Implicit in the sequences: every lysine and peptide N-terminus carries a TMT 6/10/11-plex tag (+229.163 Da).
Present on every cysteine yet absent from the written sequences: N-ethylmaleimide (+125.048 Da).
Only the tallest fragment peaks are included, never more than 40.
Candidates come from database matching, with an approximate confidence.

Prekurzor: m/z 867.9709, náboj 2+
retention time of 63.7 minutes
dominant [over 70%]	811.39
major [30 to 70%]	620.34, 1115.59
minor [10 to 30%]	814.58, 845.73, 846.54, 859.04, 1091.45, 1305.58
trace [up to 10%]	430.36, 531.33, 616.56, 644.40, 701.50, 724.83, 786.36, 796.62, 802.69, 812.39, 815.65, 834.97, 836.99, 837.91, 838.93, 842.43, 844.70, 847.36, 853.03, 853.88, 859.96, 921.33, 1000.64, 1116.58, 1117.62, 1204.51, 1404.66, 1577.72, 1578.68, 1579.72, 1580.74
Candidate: TVTLGIWDTAGSER
Probability correct: 0.99
Modifications: only the fixed ones | Molecular formula: C73[13C]4H124N19[15N]O25 | Precursor error: +7.0 ppm | Bonds covered: 8 of 13 | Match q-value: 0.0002 | Protein match: Ras-related protein Rab-24 (Rab24, P35290) | Protein's organism: Mus musculus
What each peak is:
- b2, 430.36
- b3, 531.33
- a4, 616.56
- y6, 620.34
- b4, 644.40
- b5, 701.50
- b6-H2O, 796.62
- b6, 814.58
- b6 13C, 815.65
- p-H2O++, 859.04
- y8, 921.33
- b7, 1000.64
- y10, 1091.45
- b8, 1115.59
- b8 13C, 1116.58
- y11, 1204.51
- y12, 1305.58
- y13, 1404.66

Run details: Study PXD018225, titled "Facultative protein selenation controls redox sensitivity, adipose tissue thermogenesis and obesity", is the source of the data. Species of origin: Mus musculus. The peptides come from proteins digested with trypsin. Instrument: LTQ Orbitrap Velos; fragmentation: CID. MS2 resolution: low (0.5 m/z tolerance).